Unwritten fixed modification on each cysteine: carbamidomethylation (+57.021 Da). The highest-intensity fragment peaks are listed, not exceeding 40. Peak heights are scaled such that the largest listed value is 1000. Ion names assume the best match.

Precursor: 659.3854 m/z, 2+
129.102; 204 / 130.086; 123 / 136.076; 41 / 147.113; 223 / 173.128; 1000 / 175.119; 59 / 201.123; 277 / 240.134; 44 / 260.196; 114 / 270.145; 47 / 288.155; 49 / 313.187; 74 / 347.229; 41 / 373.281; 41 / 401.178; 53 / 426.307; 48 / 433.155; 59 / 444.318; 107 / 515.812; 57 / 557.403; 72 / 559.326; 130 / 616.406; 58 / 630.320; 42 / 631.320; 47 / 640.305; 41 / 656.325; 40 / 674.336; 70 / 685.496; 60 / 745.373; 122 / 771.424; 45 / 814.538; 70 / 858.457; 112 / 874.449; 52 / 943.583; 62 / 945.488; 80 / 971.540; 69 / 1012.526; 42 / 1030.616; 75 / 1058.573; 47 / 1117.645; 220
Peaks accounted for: y1-H2O (129.102); y1-NH3 (130.086); y1 (147.113); a2 (173.128); b2 (201.123); y2 (260.196); b3-H2O (270.145); b3 (288.155); y3 (373.281); y4-H2O (426.307); internal-SSEE (433.155); y4 (444.318); y9^2+ (515.812); y5 (557.403); y10^2+ (559.326); y6 (685.496); y7 (814.538); b8 (874.449); y8 (943.583); b9 (945.488); y9 (1030.616); b10 (1058.573); y10 (1117.645)
Peptide call: SLSSEEKLALLK (near certain)
Share of listed intensity explained: 76%
Bonds covered: 10 of 11
Protein: Inhibitor of growth protein 4 (ING4, Q9UNL4)
Location: 55-66

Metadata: Source species: Homo sapiens. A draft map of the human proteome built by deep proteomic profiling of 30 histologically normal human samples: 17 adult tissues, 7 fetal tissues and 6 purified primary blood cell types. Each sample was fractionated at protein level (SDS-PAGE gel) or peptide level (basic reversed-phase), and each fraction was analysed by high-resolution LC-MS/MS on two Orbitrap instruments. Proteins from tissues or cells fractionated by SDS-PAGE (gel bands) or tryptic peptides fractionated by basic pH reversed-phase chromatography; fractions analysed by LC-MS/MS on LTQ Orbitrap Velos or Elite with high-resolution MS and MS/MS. Experimental condition: clinical group: histologically normal; time: fetal; material: ovary; extract: basic reversed-phase peptide fractionation; method: basic reversed-phase fractionation, LTQ Orbitrap Elite; fraction: 07. Enzyme used for proteolysis: trypsin. Fragmentation by HCD.